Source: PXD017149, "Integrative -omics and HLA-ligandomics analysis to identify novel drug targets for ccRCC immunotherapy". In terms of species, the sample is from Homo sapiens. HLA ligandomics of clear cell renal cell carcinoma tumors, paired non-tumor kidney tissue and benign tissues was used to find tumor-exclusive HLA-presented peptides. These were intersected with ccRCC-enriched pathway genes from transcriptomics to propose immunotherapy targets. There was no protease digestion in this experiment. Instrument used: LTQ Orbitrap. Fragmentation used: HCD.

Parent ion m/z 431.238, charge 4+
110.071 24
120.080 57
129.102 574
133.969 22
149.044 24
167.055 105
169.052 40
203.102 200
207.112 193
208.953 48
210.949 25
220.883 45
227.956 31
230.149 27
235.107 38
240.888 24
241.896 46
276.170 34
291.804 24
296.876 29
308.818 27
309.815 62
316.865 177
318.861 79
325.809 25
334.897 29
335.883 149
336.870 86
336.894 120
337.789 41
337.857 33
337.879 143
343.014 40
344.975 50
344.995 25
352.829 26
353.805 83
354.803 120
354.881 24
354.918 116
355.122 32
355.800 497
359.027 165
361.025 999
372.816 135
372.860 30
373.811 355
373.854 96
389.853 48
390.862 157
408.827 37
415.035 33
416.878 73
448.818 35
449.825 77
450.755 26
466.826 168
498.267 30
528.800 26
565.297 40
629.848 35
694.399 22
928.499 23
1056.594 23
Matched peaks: 203.102 (y2) | 565.297 (y5) | 629.848 (y12++) | 498.267 (y14+++) | 230.149 (b2) | 110.071 (H immonium) | 120.080 (F immonium)
Best match: TKSFSGKKGHVSFKPS, fairly high
Elemental formula: C78H124N22O22
Calculated monoisotopic mass: 1720.9261 Da
Bonds covered: 4 of 15
From protein: Inter-alpha-trypsin inhibitor heavy chain H3 (ITIH3, Q06033)
Protein positions: 214-229
Measured neutral mass: 1720.923 Da
Order not fixed by the main ion series: T1-K2, S3-F4, S5-V11, S12-K14, P15-S16